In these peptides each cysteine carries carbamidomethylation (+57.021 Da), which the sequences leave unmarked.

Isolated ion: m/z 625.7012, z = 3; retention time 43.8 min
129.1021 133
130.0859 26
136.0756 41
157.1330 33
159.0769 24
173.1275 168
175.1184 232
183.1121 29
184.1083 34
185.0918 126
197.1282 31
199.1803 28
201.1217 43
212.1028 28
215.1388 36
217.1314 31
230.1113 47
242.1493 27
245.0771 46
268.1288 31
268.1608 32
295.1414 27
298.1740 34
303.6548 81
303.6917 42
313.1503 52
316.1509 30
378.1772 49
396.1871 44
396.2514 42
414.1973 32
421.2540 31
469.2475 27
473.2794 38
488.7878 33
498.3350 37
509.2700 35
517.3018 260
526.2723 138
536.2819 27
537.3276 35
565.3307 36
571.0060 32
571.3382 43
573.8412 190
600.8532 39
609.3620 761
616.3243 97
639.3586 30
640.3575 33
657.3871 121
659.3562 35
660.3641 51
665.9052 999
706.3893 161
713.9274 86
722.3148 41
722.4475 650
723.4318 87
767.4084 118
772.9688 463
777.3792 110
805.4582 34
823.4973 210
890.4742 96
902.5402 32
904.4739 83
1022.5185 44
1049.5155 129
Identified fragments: 175.1184 y1, 498.3350 y4, 396.2514 y6^2+, 488.7878 y8^2+, 517.3018 y9^2+, 573.8412 y10^2+, 609.3620 y11^2+, 665.9052 y12^2+, 722.4475 y13^2+, 772.9688 y14^2+, 823.4973 y15^2+, 902.5402 y17^2+, 230.1113 b3, 565.3307 y10-NH3^2+, 600.8532 y11-NH3^2+, 657.3871 y12-NH3^2+, 713.9274 y13-NH3^2+, 212.1028 b3-H2O, 313.1503 b4-H2O, 414.1973 b5-H2O, 640.3575 b7-H2O, 159.0769 GT internal, 197.1282 TL-H2O internal, 215.1388 TL internal, 242.1493 ALG internal
Match: AGTTTLIALGANHRPILR
Est. probability: 99%
Mods: none | Theoretical neutral mass: 1874.0850 Da | Precursor mass error: -1.7 ppm | Share of listed intensity explained: 63% | Backbone bonds with an ion: 12 of 17 | Measured neutral mass: 1874.082 Da

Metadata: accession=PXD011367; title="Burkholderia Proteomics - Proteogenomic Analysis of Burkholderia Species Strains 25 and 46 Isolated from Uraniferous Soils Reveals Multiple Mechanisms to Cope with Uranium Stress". This one is from Burkholderia sp. H5.7(2011). Recorded for this sample: strain: SRS-46; genome: SAMN08567954; material: cells; treatment: uranyl nitrate; dose: 1000 µM uranium; time: 1 day; medium: 4 M medium with 0.04% yeast extract. Digest: trypsin. Acquired on Q Exactive.